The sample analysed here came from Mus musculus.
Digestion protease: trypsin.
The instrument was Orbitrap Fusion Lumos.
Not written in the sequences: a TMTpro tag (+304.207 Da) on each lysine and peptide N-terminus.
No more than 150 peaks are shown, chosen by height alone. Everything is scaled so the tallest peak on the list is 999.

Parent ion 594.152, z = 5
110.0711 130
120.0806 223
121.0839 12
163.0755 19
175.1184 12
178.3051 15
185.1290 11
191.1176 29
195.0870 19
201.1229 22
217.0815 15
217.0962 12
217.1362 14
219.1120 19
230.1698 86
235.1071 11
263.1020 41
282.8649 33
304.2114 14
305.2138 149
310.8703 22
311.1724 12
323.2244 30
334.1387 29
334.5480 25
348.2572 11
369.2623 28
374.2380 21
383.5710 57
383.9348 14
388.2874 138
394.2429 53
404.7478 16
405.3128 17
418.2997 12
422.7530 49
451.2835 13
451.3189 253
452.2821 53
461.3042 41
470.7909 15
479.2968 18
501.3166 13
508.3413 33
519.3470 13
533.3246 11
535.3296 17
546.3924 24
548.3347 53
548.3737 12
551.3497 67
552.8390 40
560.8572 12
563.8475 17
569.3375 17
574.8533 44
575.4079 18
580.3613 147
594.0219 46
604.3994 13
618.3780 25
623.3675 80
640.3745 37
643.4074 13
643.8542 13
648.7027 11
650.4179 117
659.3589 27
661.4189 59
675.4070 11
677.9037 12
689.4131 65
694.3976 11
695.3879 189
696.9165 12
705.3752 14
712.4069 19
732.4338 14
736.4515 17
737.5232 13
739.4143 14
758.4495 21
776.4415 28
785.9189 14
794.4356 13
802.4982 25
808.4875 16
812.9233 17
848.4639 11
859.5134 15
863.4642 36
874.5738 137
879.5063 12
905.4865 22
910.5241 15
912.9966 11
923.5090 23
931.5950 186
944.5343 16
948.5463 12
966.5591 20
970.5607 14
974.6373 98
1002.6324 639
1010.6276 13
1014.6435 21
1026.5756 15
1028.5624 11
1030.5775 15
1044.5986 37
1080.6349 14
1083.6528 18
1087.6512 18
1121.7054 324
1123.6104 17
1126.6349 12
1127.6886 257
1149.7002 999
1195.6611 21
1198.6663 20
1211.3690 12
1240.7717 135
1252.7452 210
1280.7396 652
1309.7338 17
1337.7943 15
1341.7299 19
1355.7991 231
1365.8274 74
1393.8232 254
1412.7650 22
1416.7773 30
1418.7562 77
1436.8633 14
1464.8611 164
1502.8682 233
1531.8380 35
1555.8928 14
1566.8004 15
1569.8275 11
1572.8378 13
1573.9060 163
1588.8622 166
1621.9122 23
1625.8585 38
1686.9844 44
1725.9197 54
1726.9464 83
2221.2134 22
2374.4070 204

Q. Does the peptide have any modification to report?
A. The answer is no.

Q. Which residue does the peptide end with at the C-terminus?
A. K (lysine).

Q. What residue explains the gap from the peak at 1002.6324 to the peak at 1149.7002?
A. The difference is 147.0678, which corresponds to phenylalanine (F), residue mass 147.0684.

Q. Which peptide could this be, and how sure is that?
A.
1) KHGAFMLAFDLKDEK (confidence 99%)

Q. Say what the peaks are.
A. 451.3189 is y1+, 580.3613 is y2+, 695.3879 is y3+, 1127.6886 is y4+, 1240.7717 is y5+, 1355.7991 is y6+, 1502.8682 is y7+, 1573.9060 is y8+, 1686.9844 is y9+, 369.2623 is b1++, 874.5738 is b2+, 931.5950 is b3+, 1002.6324 is b4+, 1149.7002 is b5+, 1280.7396 is b6+, 1393.8232 is b7+, 1464.8611 is b8+, 1726.9464 is b10+, 1337.7943 is y6-H2O+, 1555.8928 is y8-H2O+, 974.6373 is a4+, 1121.7054 is a5+, 1252.7452 is a6+, 1365.8274 is a7+, 1436.8633 is a8+, 185.1290 is int LA, 191.1176 is int AF-CO, 195.0870 is int HG, 219.1120 is int AF, 235.1071 is int FD-CO, 263.1020 is int FD, 334.1387 is int AFD, 546.3924 is int LK, 548.3347 is int KD, 661.4189 is int DLK, 776.4415 is int DLKD, 808.4875 is int FDLK, 110.0711 is immonium H, 120.0806 is immonium F, 305.2138 is cleaved tag, 121.0839 is immonium F 13C